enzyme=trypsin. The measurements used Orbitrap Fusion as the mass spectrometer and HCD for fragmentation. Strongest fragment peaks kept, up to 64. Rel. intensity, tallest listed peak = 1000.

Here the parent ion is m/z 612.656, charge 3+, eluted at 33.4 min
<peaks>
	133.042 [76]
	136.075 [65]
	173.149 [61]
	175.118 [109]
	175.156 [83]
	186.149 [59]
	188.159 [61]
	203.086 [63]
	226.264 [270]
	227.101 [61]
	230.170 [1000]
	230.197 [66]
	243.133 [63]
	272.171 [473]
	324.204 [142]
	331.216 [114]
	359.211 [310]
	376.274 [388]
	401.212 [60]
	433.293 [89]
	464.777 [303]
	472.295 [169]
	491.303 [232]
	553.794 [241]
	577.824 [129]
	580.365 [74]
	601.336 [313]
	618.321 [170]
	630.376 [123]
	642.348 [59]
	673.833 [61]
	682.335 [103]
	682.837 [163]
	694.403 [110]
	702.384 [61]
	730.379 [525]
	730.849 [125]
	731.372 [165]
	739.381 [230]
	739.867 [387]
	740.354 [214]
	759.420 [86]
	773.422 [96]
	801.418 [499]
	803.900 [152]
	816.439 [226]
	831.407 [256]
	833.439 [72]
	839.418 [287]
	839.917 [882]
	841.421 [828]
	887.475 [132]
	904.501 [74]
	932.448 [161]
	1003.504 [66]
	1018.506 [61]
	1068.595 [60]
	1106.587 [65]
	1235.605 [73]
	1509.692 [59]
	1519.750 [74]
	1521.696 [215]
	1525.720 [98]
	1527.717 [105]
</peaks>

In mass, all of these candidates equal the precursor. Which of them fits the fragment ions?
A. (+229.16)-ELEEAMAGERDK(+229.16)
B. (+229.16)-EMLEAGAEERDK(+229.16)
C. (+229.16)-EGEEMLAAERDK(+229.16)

A. Match counts for b and y ions: 18 for A, 6 for B and 6 for C.

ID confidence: 99%
Fragment ions:
intact tag 230.170
y3++ 324.204
a1 331.216
b1 359.211
y1 376.274
b2 472.295
y2 491.303
y8++ 553.794
b3 601.336
y9++ 618.321
y3-NH3 630.376
y10-H2O++ 673.833
y10++ 682.837
a4 702.384
b4 730.379
b11++ 730.849
y11++ 739.381
y4-NH3 759.420
a5 773.422
b5 801.418
y5-NH3 816.439
y6-NH3 887.475
y6 904.501
b6 932.448
b7 1003.504
y7-NH3 1018.506
y8 1106.587
y9 1235.605